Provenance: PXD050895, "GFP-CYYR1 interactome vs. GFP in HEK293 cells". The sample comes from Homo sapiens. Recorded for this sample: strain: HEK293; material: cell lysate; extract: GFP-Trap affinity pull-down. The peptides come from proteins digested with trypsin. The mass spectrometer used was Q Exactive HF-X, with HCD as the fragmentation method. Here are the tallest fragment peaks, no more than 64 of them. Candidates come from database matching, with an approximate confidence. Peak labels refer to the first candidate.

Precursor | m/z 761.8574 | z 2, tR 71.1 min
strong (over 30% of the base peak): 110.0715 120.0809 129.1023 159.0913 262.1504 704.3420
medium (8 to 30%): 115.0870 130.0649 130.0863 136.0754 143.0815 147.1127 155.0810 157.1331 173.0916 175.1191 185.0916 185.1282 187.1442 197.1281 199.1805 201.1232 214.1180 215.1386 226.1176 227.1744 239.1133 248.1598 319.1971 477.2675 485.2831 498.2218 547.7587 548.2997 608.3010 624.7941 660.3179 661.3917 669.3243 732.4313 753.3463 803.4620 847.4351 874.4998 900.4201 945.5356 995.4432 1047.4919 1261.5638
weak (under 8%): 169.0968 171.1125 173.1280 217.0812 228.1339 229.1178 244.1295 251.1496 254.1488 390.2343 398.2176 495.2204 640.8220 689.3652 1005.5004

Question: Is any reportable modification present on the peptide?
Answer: No, there is none to report.

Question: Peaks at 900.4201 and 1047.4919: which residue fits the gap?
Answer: Delta = 147.0718; match: phenylalanine (F) (residue mass 147.0684).

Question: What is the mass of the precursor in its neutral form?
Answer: That works out to 1521.700 Da: (m/z − 1.00728) × 2.

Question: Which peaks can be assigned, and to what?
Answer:
- y1, 175.12
- y2, 262.15
- y6, 753.35
- y7, 900.42
- y8, 1047.49
- y11++, 704.34
- b10, 1261.56
- immonium F, 120.08

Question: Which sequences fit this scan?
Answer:
- DGFRFFTNFESR [firm, 99%]

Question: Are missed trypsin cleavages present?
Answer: The sequence shows 1: after R4.

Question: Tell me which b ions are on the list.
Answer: b10.

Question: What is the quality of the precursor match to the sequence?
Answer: Calc. m/z 761.8573, error +0.1 ppm.

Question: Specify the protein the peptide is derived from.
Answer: Pyridoxine-5'-phosphate oxidase (PNPO, Q9NVS9), residues 105 to 116.